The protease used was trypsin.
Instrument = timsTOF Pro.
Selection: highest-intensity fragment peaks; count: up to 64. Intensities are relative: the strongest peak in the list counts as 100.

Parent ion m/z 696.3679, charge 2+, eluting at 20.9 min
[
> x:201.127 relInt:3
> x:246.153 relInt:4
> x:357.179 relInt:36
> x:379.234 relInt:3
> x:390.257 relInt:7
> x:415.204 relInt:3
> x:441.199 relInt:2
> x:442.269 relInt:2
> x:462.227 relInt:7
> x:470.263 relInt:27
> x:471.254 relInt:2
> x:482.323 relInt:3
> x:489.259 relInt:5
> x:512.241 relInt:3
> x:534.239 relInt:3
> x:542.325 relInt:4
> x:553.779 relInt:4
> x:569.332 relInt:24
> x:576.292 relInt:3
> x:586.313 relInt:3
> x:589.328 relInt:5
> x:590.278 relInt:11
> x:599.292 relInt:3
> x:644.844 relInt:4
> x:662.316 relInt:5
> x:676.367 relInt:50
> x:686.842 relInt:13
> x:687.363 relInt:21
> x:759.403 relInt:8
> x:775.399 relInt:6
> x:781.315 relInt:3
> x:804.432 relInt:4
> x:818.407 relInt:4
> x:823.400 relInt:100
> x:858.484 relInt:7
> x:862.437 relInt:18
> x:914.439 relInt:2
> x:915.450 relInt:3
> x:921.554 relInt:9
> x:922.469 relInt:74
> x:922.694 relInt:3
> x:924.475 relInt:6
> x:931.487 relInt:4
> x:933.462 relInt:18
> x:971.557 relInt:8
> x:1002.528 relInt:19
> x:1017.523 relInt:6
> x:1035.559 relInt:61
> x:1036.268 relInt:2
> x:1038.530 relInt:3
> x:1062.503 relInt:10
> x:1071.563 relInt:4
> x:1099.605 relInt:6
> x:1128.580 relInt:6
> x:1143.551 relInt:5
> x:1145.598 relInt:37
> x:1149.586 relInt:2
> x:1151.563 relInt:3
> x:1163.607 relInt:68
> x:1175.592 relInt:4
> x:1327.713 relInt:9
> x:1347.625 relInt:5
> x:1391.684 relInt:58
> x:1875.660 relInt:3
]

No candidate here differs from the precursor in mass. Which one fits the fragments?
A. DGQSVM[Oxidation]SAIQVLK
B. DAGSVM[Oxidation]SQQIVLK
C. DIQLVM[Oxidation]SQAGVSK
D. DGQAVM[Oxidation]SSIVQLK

C, which is DIQLVM[Oxidation]SQAGVSK.

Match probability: 0.99
Ion assignments: 823.400 -> y8, 922.469 -> y9, 1163.607 -> y11, 1035.559 -> y10, 676.367 -> y7, 1145.598 -> y11-H2O, 357.179 -> b3, 470.263 -> b4, 569.332 -> b5, 687.363 -> precursor-H2O++, 971.557 -> y10-CH4SO, 759.403 -> y8-CH4SO, 589.328 -> y6, 201.127 -> a2, 442.269 -> a4, 914.439 -> b8-NH3
Probable co-eluting peptide: QSLEASLAETEGR [z=2] - 662.316 -> y6, 775.399 -> y7, 933.462 -> y9, 1175.592 -> y11